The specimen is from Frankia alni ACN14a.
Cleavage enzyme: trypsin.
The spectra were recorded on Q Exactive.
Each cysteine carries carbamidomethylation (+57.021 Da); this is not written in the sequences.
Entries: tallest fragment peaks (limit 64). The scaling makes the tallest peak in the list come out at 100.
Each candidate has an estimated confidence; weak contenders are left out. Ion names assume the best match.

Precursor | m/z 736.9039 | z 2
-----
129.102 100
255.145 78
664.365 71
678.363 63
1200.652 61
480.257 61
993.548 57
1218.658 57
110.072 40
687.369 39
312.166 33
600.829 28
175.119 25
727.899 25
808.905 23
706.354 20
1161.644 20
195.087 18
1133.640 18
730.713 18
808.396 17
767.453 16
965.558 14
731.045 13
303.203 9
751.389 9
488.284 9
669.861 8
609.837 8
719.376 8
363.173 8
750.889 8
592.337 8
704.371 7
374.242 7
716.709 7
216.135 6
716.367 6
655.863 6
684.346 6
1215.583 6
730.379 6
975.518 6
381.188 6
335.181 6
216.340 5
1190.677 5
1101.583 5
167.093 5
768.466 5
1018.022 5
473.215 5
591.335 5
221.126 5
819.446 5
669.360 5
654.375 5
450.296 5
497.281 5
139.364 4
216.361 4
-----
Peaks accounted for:
| m/z | ion |
|---|---|
| 255.145 | y2 +HV |
| 312.166 | y3 +G |
| 480.257 | y5 +PA |
| 706.354 | y7 +PE |
| 819.446 | y8 +L |
| 1200.652 | y11 +PQR |
| 600.829 | y11^2 |
| 654.375 | b6 |
| 767.453 | b7 +L |
| 993.548 | b9 +PE |
| 497.281 | b9^2 |
| 1161.644 | b11 +PA |
| 1218.658 | b12 +G |
| 609.837 | b12^2 |
| 678.363 | b13^2 +H |
| 655.863 | y12-18^2 |
| 669.360 | b13-18^2 |
| 965.558 | a9 |
| 1133.640 | a11 |
| 727.899 | parent-18^2 |
| 167.093 | GH-28 internal |
| 195.087 | GH internal |
| 216.135 | SK internal |
| 110.072 | imm. H |
Possible sequences:
#1 GSKPQRLPEPAGHV (confidence 0.99)
Modifications: none
Formula: C64H105N21O19
Error: +2.5 ppm
Explained intensity: 57%
Bonds covered: 7 of 13
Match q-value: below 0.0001
Protein: Translation initiation factor IF-3 (infC, Q0RF98)
Observed mass: 1471.793 Da
Residues the ladder does not order: G1-K3, P4-R6, P8-E9, P10-A11